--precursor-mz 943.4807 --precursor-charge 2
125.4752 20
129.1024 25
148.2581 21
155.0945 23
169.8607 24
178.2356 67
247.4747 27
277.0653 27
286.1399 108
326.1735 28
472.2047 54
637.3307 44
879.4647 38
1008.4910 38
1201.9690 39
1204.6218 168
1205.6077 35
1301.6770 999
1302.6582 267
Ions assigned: y5 = 637.33 | y7 +IE = 879.46 | y8 +E = 1008.49 | y10 +PV = 1204.62 | y11 +P = 1301.68 | b3 +GDI = 286.14 | b5 +AD = 472.20 | int DLP = 326.17
Matches:
* GDIADLPPVEIEGYLER (90%)
PTMs: none
Elemental formula: C84H132N20O29
Calculated mass: 1884.9469 Da
Cleavages seen: 7 of 16
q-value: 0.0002
From protein: Spectrin beta chain, non-erythrocytic 1 isoform X1 (LOC113507246, A0A7E5WZP3)

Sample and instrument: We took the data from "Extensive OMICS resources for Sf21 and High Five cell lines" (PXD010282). Organisms in this study: Spodoptera frugiperda and Trichoplusia ni. Recorded for this sample: strain: High Five; material: cells; extract: tryptic peptides, high pH reversed-phase prefractionated; method: MaxQuant Andromeda peak list, HCD FTMS. The sample was digested using trypsin. Multiply charged fragments may be listed at their singly charged m/z, since the data were charge-deconvoluted.